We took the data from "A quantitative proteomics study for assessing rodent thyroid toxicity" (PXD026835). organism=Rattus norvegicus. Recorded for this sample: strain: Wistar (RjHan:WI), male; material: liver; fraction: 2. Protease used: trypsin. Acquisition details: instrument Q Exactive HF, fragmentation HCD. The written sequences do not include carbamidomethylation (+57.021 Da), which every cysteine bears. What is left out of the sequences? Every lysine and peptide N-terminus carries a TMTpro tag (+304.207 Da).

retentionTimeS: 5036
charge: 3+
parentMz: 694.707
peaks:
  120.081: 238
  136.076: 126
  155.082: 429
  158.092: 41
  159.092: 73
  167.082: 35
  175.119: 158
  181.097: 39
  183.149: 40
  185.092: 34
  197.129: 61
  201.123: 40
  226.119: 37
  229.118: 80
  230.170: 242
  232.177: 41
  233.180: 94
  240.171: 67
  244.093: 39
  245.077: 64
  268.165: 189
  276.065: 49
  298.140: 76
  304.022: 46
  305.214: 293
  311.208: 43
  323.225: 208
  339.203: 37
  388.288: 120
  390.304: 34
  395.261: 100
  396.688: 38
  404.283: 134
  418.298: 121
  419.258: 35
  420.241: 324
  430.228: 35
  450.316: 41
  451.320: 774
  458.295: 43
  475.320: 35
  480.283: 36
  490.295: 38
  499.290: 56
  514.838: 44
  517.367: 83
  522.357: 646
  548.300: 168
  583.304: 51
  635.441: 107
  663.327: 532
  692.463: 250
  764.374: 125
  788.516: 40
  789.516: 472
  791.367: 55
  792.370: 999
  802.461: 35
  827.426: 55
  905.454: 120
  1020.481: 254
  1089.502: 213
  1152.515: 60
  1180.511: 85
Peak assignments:
- b_4, 792.37
- y_1, 451.32
- y_2, 522.36
- b_3, 663.33
- y_5, 789.52
- internal PG, 155.08
- b_1, 420.24
- whole tag, 305.21
- b_6, 1020.48
- y_4, 692.46
- internal LPG, 268.17
- b_2, 548.30
- a_4, 764.37
- b_5, 905.45
- y_3, 635.44
- y_5^2, 395.26
- b_7, 1180.51
- internal ID, 229.12
- internal DE, 245.08
- a_7, 1152.52
- internal DC, 276.07
- internal ID-28, 201.12
- internal QD, 244.09
- internal PGLA, 339.20
Peptide call: DQDEIDCLPGLAK (confidence 99%)
PTMs: only the fixed ones
Calculated mass: 2081.0960 Da
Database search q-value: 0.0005
Cleavage: one end was not made by the enzyme
Order taken from the database: none